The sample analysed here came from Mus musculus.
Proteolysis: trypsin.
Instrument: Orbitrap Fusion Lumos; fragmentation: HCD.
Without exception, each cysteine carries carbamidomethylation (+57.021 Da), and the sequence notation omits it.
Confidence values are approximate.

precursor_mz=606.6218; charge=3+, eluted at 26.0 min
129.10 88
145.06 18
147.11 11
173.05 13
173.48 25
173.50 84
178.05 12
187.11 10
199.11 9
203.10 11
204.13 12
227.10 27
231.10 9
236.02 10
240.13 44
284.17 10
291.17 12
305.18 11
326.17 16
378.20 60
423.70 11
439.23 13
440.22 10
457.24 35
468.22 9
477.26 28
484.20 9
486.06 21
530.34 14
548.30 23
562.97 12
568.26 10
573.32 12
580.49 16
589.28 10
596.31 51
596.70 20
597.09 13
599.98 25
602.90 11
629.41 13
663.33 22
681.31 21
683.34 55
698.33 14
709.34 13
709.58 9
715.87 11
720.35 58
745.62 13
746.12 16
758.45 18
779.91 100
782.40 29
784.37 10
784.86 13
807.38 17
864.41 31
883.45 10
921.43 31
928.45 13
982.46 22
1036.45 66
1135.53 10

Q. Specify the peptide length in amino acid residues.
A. Its length is 19 residues.

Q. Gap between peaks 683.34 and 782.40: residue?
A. The spacing of 99.06 matches valine (V), whose residue mass is 99.07.

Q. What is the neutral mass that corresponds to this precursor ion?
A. 1816.844 Da [(m/z − 1.00728) × 3].

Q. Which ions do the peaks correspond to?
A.
  147.11 y1+
  204.13 y2+
  291.17 y3+
  378.20 y4+
  477.26 y5+
  548.30 y6+
  663.33 y7+
  720.35 y8+
  807.38 y9+
  864.41 y10+
  921.43 y11+
  1036.45 y12+
  1135.53 y13+
  568.26 y13++
  681.31 y15++
  457.24 b4+
  683.34 b6+
  782.40 b7+
  129.10 y1-H2O+
  187.11 y2-NH3+
  423.70 y10-H2O++
  439.23 b4-H2O+
  440.22 b4-NH3+
  326.17 PEV internal

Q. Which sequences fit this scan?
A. AKQEPEVN[Deamidated]GGSGDAVSSGK, 99%

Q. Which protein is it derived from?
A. Nuclear autoantigenic sperm protein (Nasp, Q99MD9), residues 721 to 739.

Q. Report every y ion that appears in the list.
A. y1, y2, y3, y4, y5, y6, y7, y8, y9, y10, y11, y12, y13 and y15.

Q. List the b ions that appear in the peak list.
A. b4, b6 and b7.

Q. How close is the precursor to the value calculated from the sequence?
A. Error in ppm: -0.2 (calculated m/z 606.6219).